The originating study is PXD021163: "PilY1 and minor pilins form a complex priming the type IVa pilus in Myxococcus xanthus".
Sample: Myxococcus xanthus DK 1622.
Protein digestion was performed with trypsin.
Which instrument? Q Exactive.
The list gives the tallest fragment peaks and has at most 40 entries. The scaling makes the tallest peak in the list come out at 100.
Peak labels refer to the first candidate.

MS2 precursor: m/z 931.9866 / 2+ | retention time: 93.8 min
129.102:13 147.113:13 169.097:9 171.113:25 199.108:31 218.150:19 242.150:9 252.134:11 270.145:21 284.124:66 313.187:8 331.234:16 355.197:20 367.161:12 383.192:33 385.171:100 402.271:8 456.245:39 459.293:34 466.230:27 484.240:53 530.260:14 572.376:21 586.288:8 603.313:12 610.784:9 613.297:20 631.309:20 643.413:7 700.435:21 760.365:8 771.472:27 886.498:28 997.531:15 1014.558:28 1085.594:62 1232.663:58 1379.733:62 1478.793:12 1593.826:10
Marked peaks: 147.113 y1 +K | 218.150 y2 +A | 331.234 y3 +L | 402.271 y4 +A | 459.293 y5 +G | 572.376 y6 +L | 643.413 y7 +A | 700.435 y8 +G | 771.472 y9 +A | 886.498 y10 +D | 1014.558 y11 +Q | 1085.594 y12 +A | 1232.663 y13 +F | 1379.733 y14 +F | 1478.793 y15 +V | 1593.826 y16 +D | 199.108 b2 +TP | 270.145 b3 +A | 385.171 b4 +D | 484.240 b5 +V | 631.309 b6 +F | 129.102 y1-H2O | 997.531 y11-NH3 | 252.134 b3-H2O | 367.161 b4-H2O | 466.230 b5-H2O | 613.297 b6-H2O | 760.365 b7-H2O | 171.113 a2 | 242.150 a3 | 456.245 a5 | 603.313 a6 | 169.097 int(PA) | 284.124 int(PAD) | 313.187 int(AGAL) | 383.192 int(PADV) | 530.260 int(PADVF)
Likeliest peptide: TPADVFFAQDAGALGALAK - secure, 99%
PTMs: none
Elemental formula: C85H131N21O26
Monoisotopic mass: 1861.9574 Da
Precursor mass error: +0.7 ppm
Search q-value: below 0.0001
Taxon: Myxococcus xanthus
Measured neutral mass: 1861.959 Da
Order not fixed by the main ion series: T1-P2